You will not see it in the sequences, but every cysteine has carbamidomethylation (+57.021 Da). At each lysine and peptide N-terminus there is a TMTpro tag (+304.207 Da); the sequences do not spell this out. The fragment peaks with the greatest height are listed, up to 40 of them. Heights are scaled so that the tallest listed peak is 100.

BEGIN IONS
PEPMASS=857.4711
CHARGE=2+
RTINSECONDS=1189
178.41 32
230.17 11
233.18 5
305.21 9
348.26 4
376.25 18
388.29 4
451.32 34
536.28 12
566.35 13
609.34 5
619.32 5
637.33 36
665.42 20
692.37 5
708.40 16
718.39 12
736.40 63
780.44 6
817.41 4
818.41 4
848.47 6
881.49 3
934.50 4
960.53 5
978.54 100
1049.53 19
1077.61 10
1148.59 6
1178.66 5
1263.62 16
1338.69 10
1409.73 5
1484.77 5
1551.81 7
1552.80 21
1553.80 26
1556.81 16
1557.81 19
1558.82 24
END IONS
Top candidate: ACTVPTDVDK, probability 99%
Modifications: only the fixed ones | Monoisotopic mass: 1712.9264 Da | Intensity explained: 70% | Bonds covered: 9 of 9 | Source protein: Inorganic pyrophosphatase (PPA1, Q15181) | Protein's organism: Homo sapiens | Measured neutral mass: 1712.928 Da | Cleavage: one end was not made by the enzyme
Peak identities: 451.32 [y1], 566.35 [y2], 665.42 [y3], 780.44 [y4], 881.49 [y5], 978.54 [y6], 1077.61 [y7], 1178.66 [y8], 1338.69 [y9], 376.25 [b1], 536.28 [b2], 637.33 [b3], 736.40 [b4], 934.50 [b6], 1049.53 [b7], 1148.59 [b8], 1263.62 [b9], 960.53 [y6-H2O], 619.32 [b3-H2O], 718.39 [b4-H2O], 348.26 [a1], 609.34 [a3], 708.40 [a4], 848.47 [precursor-H2O++], 305.21 [whole tag]

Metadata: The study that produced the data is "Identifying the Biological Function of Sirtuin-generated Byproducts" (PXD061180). The sample under study is from Homo sapiens. Sample conditions: strain: HCT116; material: cell lysate; extract: soluble fraction after 48-58 °C heat gradient; multiplexed treatments: water control, O-acetyl-ADP-ribose, ADP-ribose, nicotinamide, NAD, AMP (1 mM each). The peptides come from proteins digested with trypsin. Fragmentation by HCD; spectra measured on Orbitrap Fusion Lumos.